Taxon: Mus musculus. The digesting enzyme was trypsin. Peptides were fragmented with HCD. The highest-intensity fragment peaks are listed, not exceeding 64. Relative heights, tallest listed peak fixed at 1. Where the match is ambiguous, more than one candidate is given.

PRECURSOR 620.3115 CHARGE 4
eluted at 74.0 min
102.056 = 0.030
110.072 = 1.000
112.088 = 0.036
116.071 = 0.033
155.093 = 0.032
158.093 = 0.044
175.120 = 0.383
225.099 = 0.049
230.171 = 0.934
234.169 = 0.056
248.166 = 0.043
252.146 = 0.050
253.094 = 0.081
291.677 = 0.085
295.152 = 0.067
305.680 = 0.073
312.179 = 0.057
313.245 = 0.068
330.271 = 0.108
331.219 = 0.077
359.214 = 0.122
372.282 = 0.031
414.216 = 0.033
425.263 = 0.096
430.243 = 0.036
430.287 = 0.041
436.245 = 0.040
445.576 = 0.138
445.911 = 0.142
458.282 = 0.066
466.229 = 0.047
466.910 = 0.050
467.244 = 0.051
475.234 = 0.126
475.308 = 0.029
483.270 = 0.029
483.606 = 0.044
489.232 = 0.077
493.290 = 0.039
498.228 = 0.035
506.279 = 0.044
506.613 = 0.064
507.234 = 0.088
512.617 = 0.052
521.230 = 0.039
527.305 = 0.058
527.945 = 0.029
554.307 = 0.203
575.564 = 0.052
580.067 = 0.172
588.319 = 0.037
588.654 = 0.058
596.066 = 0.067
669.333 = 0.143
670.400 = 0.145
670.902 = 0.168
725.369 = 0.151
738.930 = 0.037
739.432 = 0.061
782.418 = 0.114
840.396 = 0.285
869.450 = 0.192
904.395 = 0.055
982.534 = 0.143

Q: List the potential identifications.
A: (tmt)-EVS(ph)M(ox)DDHK(tmt)LSLDELHR [99%]

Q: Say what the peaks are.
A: 102.056 -> E immonium; 110.072 -> H immonium; 112.088 -> R-17 immonium; 158.093 -> y_1-17; 175.120 -> y_1; 225.099 -> int(DH-28); 230.171 -> whole tag; 253.094 -> int(DH); 295.152 -> y_2-17; 312.179 -> y_2; 331.219 -> a_1; 359.214 -> b_1; 425.263 -> y_3; 430.287 -> a_2; 458.282 -> b_2; 521.230 -> b_7-98^2+; 527.305 -> b_3-98; 554.307 -> y_4; 669.333 -> y_5; 670.400 -> y_9^2+; 670.902 -> y_9^2+ 13C; 738.930 -> y_10^2+; 739.432 -> y_10^2+ 13C; 782.418 -> y_6; 840.396 -> b_10-17^2+; 869.450 -> y_7; 904.395 -> b_6-98; 982.534 -> y_8

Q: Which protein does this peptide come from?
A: Sodium/potassium-transporting ATPase subunit alpha-1 (Atp1a1, Q8VDN2), residues 38 to 53.

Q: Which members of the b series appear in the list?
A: b1 and b2.